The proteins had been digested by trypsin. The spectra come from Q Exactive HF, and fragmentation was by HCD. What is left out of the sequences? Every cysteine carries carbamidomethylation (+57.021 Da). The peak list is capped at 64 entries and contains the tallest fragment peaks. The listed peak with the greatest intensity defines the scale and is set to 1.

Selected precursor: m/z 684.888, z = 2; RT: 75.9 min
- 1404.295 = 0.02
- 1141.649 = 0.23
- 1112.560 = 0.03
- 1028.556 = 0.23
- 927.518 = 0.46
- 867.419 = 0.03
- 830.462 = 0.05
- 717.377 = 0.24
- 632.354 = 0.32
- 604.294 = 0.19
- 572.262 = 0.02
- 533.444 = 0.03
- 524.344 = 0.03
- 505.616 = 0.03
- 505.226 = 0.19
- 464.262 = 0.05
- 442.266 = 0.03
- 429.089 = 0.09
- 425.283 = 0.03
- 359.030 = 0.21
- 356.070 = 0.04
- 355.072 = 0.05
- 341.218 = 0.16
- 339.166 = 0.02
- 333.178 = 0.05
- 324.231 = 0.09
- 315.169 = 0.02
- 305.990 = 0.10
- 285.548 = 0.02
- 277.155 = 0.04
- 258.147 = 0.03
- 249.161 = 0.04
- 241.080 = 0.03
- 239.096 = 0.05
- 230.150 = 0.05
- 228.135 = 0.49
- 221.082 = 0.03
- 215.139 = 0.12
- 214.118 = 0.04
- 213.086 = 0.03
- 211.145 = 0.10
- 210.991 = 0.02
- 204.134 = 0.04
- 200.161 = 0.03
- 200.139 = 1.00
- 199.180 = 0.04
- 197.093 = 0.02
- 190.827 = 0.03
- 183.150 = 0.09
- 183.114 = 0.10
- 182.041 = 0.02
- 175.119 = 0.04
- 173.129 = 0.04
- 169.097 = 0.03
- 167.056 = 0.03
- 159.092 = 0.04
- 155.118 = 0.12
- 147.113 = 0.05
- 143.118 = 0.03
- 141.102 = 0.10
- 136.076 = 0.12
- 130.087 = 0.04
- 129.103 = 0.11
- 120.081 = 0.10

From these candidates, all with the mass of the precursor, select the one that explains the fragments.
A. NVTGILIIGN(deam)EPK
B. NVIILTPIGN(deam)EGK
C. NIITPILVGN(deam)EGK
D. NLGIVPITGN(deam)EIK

C: NIITPILVGN(deam)EGK. For the b and y ions, the match counts are 3 for A, 5 for B, 14 for C and 3 for D.

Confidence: almost certain, 98%
Fragment matches:
m/z 129.10: y1-H2O+
m/z 130.09: y1-NH3+
m/z 147.11: y1+
m/z 183.15: int(PI-CO)
m/z 200.14: a2+
m/z 204.13: y2+
m/z 211.15: int(PI)
m/z 215.14: int(IT)
m/z 228.14: b2+
m/z 315.17: y3-H2O+
m/z 324.23: int(PIL)
m/z 333.18: y3+
m/z 341.22: b3+
m/z 442.27: b4+
m/z 464.26: y9++
m/z 505.23: y5+
m/z 604.29: y6+
m/z 717.38: y7+
m/z 830.46: y8+
m/z 927.52: y9+
m/z 1028.56: y10+
m/z 1141.65: y11+